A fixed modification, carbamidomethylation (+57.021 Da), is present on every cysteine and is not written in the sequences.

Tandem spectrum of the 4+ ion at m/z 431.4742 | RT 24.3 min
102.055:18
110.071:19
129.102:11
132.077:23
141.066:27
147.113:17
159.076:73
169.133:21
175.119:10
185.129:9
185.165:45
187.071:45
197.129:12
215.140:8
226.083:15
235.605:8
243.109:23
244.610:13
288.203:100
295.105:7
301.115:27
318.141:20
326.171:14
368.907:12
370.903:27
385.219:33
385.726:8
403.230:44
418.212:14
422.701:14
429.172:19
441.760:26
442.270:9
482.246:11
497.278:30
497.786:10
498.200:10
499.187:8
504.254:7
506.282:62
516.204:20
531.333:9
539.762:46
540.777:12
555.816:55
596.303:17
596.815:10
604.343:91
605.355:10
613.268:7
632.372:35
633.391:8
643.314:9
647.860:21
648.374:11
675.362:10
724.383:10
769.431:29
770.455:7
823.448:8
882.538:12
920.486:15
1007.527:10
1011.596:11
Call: GENQSPVELHTKDIR (0.99)
Mods: none
Molecular formula: C72H119N23O26
Theoretical neutral mass: 1721.8697 Da
Precursor error: -1.1 ppm
Bond coverage: 12 of 14
Protein match: Carbonic anhydrase 3 (CA3, P07451)
Residues: 25-39
Organism: Homo sapiens
Observed mass: 1721.868 Da
What each peak is: y1 175.119 | y2 288.203 | y3 403.230 | y5 632.372 | y6 769.431 | y6^2 385.219 | y7^2 441.760 | y8^2 506.282 | y9^2 555.816 | y10^2 604.343 | y11^2 647.860 | b2 187.071 | b3 301.115 | b4 429.172 | b5 516.204 | y8-H2O^2 497.278 | a2 159.076 | PV-CO internal 169.133 | PV internal 197.129 | NQ internal 243.109 | PVE internal 326.171 | immonium E 102.055 | immonium H 110.071

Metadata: The sample under study is from Homo sapiens. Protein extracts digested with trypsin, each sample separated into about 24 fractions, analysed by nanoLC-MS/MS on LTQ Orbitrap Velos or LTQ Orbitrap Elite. Digestion protease: trypsin. The data were collected using HCD fragmentation.